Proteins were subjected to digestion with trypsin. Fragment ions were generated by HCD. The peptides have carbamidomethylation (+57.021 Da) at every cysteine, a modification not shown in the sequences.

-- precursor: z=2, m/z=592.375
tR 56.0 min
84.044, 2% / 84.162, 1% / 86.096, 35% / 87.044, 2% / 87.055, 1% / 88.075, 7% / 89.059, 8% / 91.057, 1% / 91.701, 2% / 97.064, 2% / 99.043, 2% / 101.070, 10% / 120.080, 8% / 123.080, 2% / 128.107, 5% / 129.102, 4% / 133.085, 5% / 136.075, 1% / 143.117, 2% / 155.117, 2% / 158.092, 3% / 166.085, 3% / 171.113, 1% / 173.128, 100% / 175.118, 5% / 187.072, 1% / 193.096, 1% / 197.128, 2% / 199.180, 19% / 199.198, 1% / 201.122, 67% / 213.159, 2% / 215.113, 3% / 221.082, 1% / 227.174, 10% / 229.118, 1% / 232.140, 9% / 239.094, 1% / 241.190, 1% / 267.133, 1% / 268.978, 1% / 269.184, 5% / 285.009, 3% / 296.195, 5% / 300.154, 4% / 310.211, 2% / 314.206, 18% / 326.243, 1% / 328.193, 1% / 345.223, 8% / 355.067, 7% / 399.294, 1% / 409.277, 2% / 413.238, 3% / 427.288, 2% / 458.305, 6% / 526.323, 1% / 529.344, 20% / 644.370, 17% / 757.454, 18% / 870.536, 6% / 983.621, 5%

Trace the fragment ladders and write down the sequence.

The precursor's neutral mass is 1182.735 Da, given m/z 592.375 and charge 2+.

y ions, from the C-terminus, starting at water plus a proton (19.018):
y1 175.118: +156.100 = R
y2 232.140: +57.022 = G
y3 345.223: +113.083 = L/I
y4 458.305: +113.082 = L/I
y5 529.344: +71.039 = A
y6 644.370: +115.026 = D
y7 757.454: +113.084 = L/I
y8 870.536: +113.082 = L/I
y9 983.621: +113.085 = L/I
MH+ minus the last y ion: 200.12 = perhaps L/I + S, or T + V (order unknown)

From a start of one proton (1.007), the b ions read from the N-terminal end:
b2 201.122: +200.115 = perhaps L/I + S, or T + V (order unknown)
b3 314.206: +113.084 = L/I
b4 427.288: +113.082 = L/I

Combined: (200.115 Da)LLLDALLGR. These steps give only the mass of each gap. Read L as L or I.

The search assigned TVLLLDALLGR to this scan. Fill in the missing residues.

TV weighs 200.116, for the gap of 200.115.
Peptide mass: 1182.734 Da (calculated).

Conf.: firm, 99%
Annotation:
* 175.118 = y1
* 232.140 = y2
* 345.223 = y3
* 458.305 = y4
* 529.344 = y5
* 644.370 = y6
* 757.454 = y7
* 870.536 = y8
* 983.621 = y9
* 201.122 = b2
* 314.206 = b3
* 427.288 = b4
* 158.092 = y1-NH3
* 215.113 = y2-NH3
* 328.193 = y3-NH3
* 296.195 = b3-H2O
* 409.277 = b4-H2O
* 173.128 = a2
* 399.294 = a4
* 143.117 = internal LG-CO
* 171.113 = internal LG
* 187.072 = internal DA
* 199.180 = internal LL-CO
* 213.159 = internal VL
* 227.174 = internal LL
* 229.118 = internal LD
* 300.154 = internal LDA
* 326.243 = internal VLL
* 413.238 = internal LLDA
* 86.096 = immonium L/I